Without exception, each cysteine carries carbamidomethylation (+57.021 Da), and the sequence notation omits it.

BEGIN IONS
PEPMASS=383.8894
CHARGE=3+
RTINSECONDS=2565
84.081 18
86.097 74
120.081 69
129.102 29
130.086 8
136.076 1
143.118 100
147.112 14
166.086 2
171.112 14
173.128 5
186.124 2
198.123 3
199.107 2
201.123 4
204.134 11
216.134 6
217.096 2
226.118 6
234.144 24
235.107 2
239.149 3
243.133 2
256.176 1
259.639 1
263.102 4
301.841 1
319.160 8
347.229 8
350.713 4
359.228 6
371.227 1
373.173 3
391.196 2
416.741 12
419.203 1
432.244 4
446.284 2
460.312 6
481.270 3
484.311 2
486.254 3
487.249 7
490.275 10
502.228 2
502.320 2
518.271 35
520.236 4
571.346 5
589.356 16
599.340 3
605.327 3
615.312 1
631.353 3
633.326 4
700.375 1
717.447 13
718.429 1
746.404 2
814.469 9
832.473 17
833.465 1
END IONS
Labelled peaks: y1 +K 147.112, y2 +S 234.144, y3 +I 347.229, y4 +L 460.312, y5 +E 589.356, y6 +K 717.447, y6^2+ 359.228, y7 +N[+0.9840] 832.473, y7^2+ 416.741, y8^2+ +F 490.275, b2 +GL 171.112, y1-H2O 129.102, y1-NH3 130.086, y2-H2O 216.134, y5-H2O 571.346, y6-NH3^2+ 350.713, y7-H2O 814.469, y8-H2O^2+ 481.270, a2 143.118, int(IS-CO) 173.128, int(IS) 201.123, int(FN[+0.9840]-CO) 235.107, int(EL) 243.133, int(FN[+0.9840]) 263.102, int(KEL) 371.227, int(N[+0.9840]KE) 373.173, int(FN[+0.9840]K) 391.196, int(KELI) 484.311, int(N[+0.9840]KEL) 486.254, int(FN[+0.9840]KE) 520.236, K-NH3 immonium 84.081, L/I immonium 86.097, F immonium 120.081
Proposed peptide: GLFN[+0.9840]KELISK (secure)
Formula: C53H88N12O16
Monoisotopic mass: 1148.6441 Da
Mass error: +1.9 ppm
Bonds covered: 8 of 9
Protein match: Formate dehydrogenase (SMACR_02657, A0A8S9A2M9)
Protein positions: 311-320
Taxon: Sordaria macrospora
Neutral mass: 1148.646 Da
Order not fixed by the main ion series: G1-L2

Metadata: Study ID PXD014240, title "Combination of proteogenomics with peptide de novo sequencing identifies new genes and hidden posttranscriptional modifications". The sample originates from Sordaria macrospora. Sample conditions: strain: R19027 (wild type); genotype: wild type; genome: PRJNA391581; material: mycelium; time: 7 days; medium: BMM liquid medium; method: trypsin digestion, pH 8. The proteins were cleaved with trypsin.